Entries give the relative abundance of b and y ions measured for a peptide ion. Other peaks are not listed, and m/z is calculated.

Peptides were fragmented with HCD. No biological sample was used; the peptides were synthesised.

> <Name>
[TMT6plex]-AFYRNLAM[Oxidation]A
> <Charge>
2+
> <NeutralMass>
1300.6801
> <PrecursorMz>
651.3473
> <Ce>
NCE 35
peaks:
237.090 | 43 y2
301.207 | 56 b1
308.127 | 11 y3
384.224 | 32 b4^2
441.245 | 48 b5^2
448.276 | 35 b2
497.787 | 37 b6^2
533.306 | 100 b7^2
606.823 | 41 b8^2
611.339 | 53 b3
691.356 | 4 y6
767.440 | 6 b4
854.419 | 5 y7
881.483 | 4 b5
1001.487 | 12 y8
1065.604 | 15 b7

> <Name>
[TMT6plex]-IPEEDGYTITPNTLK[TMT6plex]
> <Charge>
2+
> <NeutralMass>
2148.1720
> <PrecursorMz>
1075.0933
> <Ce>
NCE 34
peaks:
343.254 | 100 b1
376.276 | 29 y1
489.360 | 11 y2
569.350 | 9 b3
590.407 | 9 y3
698.392 | 6 b4
704.450 | 3 y4
801.503 | 68 y5
813.419 | 24 b5
870.441 | 4 b6
902.551 | 33 y6
903.970 | 9 y14^2
1015.635 | 9 y7
1033.504 | 7 b7
1116.683 | 10 y8
1134.552 | 7 b8
1247.636 | 8 b9
1336.767 | 14 y10
1348.683 | 9 b10
1451.794 | 3 y11
1806.932 | 9 y14

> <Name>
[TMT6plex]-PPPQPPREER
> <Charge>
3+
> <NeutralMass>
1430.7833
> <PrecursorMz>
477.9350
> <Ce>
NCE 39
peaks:
175.119 | 100 y1
304.162 | 62 y2
327.223 | 68 b1
343.683 | 4 y5^2
392.209 | 20 y6^2
424.276 | 10 b2
433.204 | 9 y3
500.301 | 11 b7^2
504.765 | 24 y8^2
553.291 | 80 y9^2
564.822 | 22 b8^2
629.343 | 44 b9^2
649.387 | 47 b4
686.358 | 5 y5
783.411 | 17 y6
1008.522 | 15 y8
1105.575 | 30 y9

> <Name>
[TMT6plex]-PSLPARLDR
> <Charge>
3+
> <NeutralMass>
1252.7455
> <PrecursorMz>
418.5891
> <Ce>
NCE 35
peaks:
175.119 | 100 y1
280.169 | 6 y4^2
290.146 | 6 y2
327.223 | 1 b1
364.214 | 16 y6^2
403.230 | 20 y3
414.255 | 93 b2
420.756 | 7 y7^2
426.269 | 16 b6^2
464.272 | 9 y8^2
482.811 | 3 b7^2
527.339 | 49 b3
540.324 | 49 b8^2
695.429 | 3 b5
727.421 | 4 y6
927.537 | 1 y8

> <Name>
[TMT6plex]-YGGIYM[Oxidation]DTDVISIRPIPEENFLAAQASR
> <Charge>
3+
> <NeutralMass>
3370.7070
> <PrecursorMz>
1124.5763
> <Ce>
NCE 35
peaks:
175.119 | 21 y1
393.234 | 29 b1
450.255 | 14 b2
507.276 | 21 b3
620.361 | 36 b4
783.424 | 21 b5
906.492 | 7 y16^2
950.008 | 7 y17^2
977.516 | 14 y9
1045.486 | 7 b7
1056.084 | 100 y19^2
1106.559 | 14 y10
1113.598 | 21 y20^2
1164.121 | 64 y21^2
1221.635 | 14 y22^2
1261.561 | 14 b9
1332.654 | 29 y12
1542.791 | 36 y14

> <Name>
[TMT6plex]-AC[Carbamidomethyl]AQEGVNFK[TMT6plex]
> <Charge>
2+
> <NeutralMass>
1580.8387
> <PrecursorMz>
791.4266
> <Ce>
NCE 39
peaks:
301.207 | 76 b1
376.276 | 100 y1
461.238 | 92 b2
523.344 | 52 y2
532.275 | 53 b3
637.387 | 76 y3
660.334 | 75 b4
736.456 | 19 y4
789.376 | 61 b5
793.477 | 56 y5
846.398 | 75 b6
922.520 | 30 y6
945.466 | 32 b7
1050.578 | 8 y7
1059.509 | 30 b8
1121.615 | 8 y8
1206.578 | 10 b9
1281.646 | 10 y9

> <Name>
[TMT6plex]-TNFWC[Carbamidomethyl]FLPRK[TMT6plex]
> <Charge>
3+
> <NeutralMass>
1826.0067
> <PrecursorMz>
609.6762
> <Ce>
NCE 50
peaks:
315.218 | 4 y3^2
331.218 | 36 b1
376.276 | 75 y1
445.261 | 97 b2
592.329 | 100 b3
629.430 | 8 y3
742.514 | 3 y4
778.409 | 28 b4
889.582 | 5 y5
938.439 | 18 b5
1049.613 | 8 y6
1085.508 | 2 b6
1235.692 | 3 y7

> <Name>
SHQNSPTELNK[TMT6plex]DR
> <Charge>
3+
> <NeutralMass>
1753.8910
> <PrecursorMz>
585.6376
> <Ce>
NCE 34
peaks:
175.119 | 38 y1
225.098 | 100 b2
290.146 | 2 y2
353.157 | 14 b3
381.227 | 3 y4^2
437.769 | 11 y5^2
467.200 | 3 b4
552.814 | 3 y7^2
554.232 | 2 b5
601.341 | 33 y8^2
644.857 | 28 y9^2
701.878 | 52 y10^2
761.447 | 3 y4
765.907 | 55 y11^2
874.531 | 3 y5
1104.621 | 2 y7
1201.674 | 11 y8
1288.706 | 3 y9

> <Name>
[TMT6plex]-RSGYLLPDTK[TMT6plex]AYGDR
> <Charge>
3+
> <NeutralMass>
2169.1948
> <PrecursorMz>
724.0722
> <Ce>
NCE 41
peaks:
175.119 | 100 y1
265.666 | 2 b3^2
290.146 | 4 y2
347.167 | 4 y3
386.271 | 14 b1
403.740 | 18 b5^2
460.282 | 9 b6^2
469.766 | 3 y6^2
473.303 | 2 b2
510.231 | 7 y4
520.290 | 49 y7^2
566.322 | 7 b8^2
581.268 | 10 y5
626.330 | 13 y9^2
682.872 | 2 y10^2
693.388 | 11 b4
739.414 | 4 y11^2
795.474 | 3 b10^2
806.472 | 12 b5
892.973 | 2 y14^2
919.556 | 6 b6
938.526 | 2 y6
998.549 | 13 b14^2
1039.573 | 6 y7
1131.636 | 16 b8
1232.684 | 1 b9
1251.653 | 7 y9

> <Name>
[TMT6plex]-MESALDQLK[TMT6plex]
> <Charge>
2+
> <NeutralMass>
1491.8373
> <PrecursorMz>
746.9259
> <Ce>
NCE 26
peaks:
361.211 | 20 b1
376.276 | 40 y1
490.253 | 40 b2
617.418 | 80 y3
648.322 | 20 b4
732.445 | 20 y4
761.406 | 20 b5
876.433 | 100 b6
1003.599 | 20 y7

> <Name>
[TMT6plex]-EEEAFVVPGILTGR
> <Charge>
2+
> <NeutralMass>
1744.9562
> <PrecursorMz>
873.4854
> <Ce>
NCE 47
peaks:
175.119 | 56 y1
232.140 | 21 y2
333.188 | 14 y3
359.213 | 70 b1
446.272 | 11 y4
488.255 | 51 b2
559.356 | 3 y5
616.378 | 3 y6
617.298 | 84 b3
688.335 | 100 b4
713.430 | 26 y7
812.499 | 5 y8
835.404 | 72 b5
911.567 | 3 y9
934.472 | 22 b6
1033.540 | 4 b7
1058.636 | 2 y10
1129.673 | 4 y11
1258.715 | 2 y12
1387.758 | 1 y13

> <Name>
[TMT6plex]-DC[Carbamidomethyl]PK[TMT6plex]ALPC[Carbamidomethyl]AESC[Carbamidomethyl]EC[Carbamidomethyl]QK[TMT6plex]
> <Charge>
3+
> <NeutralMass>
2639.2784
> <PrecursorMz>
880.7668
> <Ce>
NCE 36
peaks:
345.197 | 23 b1
376.276 | 37 y1
477.223 | 9 y5^2
480.273 | 21 b4^2
504.334 | 16 y2
505.228 | 14 b2
515.791 | 69 b5^2
572.333 | 100 b6^2
620.860 | 3 b7^2
664.365 | 32 y3
700.875 | 19 b8^2
736.394 | 15 b9^2
749.320 | 7 y10^2
793.408 | 18 y4
800.915 | 26 b10^2
844.431 | 18 b11^2
924.446 | 3 b12^2
953.438 | 16 y5
959.538 | 12 b4
988.968 | 7 b13^2
1030.576 | 25 b5
1040.470 | 33 y6
1068.536 | 11 y14^2
1133.012 | 4 b15^2
1143.660 | 31 b6
1148.552 | 8 y15^2
1169.513 | 18 y7
1240.550 | 17 y8
1400.581 | 9 y9
1497.633 | 49 y10
1610.717 | 3 y11